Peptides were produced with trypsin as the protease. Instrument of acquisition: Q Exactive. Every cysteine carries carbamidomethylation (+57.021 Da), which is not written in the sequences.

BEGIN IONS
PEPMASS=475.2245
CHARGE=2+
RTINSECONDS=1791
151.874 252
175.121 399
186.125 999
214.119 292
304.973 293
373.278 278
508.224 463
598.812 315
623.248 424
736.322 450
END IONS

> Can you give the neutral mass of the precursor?
Neutral mass = 2 × (m/z − 1.00728) = 948.434 Da.

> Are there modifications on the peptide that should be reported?
No, there is none to report.

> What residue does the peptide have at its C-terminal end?
The residue is arginine (R).

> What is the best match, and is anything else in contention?
- NVLDMSDR: 0.99

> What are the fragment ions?
175.121 (y1) | 186.125 (a2) | 214.119 (b2) | 508.224 (y4) | 623.248 (y5) | 736.322 (y6)

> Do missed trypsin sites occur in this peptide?
Zero.

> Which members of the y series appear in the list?
y1, y4, y5 and y6.

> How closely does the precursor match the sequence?
Theoretical m/z = 475.2240, thus error = +1.0 ppm.